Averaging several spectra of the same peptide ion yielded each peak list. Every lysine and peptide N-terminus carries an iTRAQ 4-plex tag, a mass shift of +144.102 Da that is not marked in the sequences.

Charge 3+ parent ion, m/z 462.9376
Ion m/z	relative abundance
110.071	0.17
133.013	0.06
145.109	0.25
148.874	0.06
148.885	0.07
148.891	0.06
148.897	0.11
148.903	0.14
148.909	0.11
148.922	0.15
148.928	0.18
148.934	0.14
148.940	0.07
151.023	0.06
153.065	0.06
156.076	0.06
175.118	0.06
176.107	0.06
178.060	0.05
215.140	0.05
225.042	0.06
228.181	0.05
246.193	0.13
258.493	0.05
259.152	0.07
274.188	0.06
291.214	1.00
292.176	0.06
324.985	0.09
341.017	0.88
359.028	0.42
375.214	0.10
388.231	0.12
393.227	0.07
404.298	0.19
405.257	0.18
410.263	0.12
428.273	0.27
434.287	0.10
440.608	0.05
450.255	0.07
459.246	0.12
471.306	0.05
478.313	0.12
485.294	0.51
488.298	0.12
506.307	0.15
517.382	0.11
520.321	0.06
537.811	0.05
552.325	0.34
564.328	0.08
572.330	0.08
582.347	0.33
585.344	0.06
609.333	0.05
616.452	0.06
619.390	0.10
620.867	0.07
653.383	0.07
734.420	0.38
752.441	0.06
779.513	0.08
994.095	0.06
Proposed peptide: FTILDAPGHK, probability 0.99
Modified residues: only the fixed ones
Formula: C59[13C]6H103N15[15N]2O16
Intensity explained: 43%
Backbone bonds with an ion: 9 of 9
Labelled peaks: 291.214: y1; 485.294: y3; 734.420: b5; 582.347: y4; 428.273: y2; 145.109: cleaved tag; 110.071: Imm-H; 506.307: b3; 410.263: y2-H2O; 478.313: a3; 488.298: b3-H2O; 375.214: b2-H2O; 619.390: b4; 564.328: y4-H2O; 393.227: b2; 653.383: y5; 274.188: y1-NH3; 292.176: b1

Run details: The sample comes from Plasmodium falciparum. Frag. method: HCD.